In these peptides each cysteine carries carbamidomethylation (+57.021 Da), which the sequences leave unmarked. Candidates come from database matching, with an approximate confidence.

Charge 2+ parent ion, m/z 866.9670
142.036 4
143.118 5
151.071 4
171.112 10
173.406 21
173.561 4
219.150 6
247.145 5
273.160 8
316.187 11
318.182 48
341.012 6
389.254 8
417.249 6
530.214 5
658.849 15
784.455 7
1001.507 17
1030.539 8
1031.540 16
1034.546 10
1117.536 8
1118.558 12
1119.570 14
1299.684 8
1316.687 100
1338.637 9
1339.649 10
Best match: AVFVPNASYSGPVKPSL
Posterior probability: 90%
Mods: none
Calculated mass: 1731.9196 Da
Precursor error: -0.1 ppm
Explained intensity: 60%
Cleavages seen: 6 of 16
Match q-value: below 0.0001
Protein match: Periplasmic oligopeptide-binding protein (oppA, A0A0D8FXN5)
Organism: Ferrimicrobium acidiphilum
Cleavage: one end was not made by the enzyme
Stretches of unproven order: A1-V2, P5-A7, S8-Y9, S10-K14, P15-L17
Interpreted peaks: a2 143.118, b2 171.112, internal VF-28 219.150, internal VF 247.145, y3 316.187, b3 318.182, a4 389.254, b4 417.249, y13^2+ 658.849, y8 784.455, y10 1034.546, y13 1316.687

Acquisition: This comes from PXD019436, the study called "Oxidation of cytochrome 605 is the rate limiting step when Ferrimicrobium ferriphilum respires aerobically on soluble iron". Species of origin: Ferrimicrobium acidiphilum DSM 19497. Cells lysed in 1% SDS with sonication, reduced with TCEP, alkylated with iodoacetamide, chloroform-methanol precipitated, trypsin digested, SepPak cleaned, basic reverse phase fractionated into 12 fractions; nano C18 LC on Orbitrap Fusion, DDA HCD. Sample details: strain: DSM 19497; material: cells. Cleavage enzyme: trypsin. Fragmentation was carried out by HCD, with Orbitrap Fusion as the instrument.